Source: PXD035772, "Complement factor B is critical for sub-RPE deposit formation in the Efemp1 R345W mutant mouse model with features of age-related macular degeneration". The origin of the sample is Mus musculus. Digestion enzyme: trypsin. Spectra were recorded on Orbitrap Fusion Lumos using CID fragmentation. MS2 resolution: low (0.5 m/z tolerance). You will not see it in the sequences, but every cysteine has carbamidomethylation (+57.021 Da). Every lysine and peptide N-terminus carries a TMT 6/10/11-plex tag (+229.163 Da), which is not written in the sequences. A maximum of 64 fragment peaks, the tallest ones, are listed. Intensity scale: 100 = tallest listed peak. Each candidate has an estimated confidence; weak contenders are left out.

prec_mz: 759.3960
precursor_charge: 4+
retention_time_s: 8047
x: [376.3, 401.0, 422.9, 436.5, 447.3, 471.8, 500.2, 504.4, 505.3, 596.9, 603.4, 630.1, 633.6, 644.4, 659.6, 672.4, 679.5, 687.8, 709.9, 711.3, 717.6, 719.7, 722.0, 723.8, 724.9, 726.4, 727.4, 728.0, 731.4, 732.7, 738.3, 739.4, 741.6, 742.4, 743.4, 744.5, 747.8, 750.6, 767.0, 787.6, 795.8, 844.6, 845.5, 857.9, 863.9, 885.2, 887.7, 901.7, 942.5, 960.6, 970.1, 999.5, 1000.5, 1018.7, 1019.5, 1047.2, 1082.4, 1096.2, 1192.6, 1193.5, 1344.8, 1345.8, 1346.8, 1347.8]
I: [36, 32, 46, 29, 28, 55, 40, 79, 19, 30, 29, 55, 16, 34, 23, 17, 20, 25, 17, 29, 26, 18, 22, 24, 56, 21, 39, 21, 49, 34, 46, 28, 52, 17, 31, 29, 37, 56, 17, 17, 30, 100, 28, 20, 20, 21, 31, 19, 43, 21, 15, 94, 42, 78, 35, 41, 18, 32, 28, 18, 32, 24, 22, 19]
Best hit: GNDGAVGAAGPP(+15.99)GPTGPTGPP(+15.99)GFP(+15.99)GAVGAK [possible, 55%]; alternatively GNDGAVGAAGP(+15.99)PGPTGPTGPP(+15.99)GFP(+15.99)GAVGAK [unlikely, 5%]
The peaks do not settle the modification site.
Marked peaks (best match):
376.3  y1
447.3  y2
504.4  y3
603.4  y4
731.4  y6
844.6  y7
422.9  y7++
630.1  y11++
885.2  y17++
970.1  y19++
1018.7  y20++
1047.2  y21++
644.4  b5
743.4  b6
942.5  b9
999.5  b10
732.7  b15++
1096.2  b23++
726.4  b6-NH3
1192.6  b12-NH3
723.8  b15-H2O++
505.3  y3 iso1
845.5  y7 iso1
1000.5  b10 iso1
1193.5  b12-NH3 iso1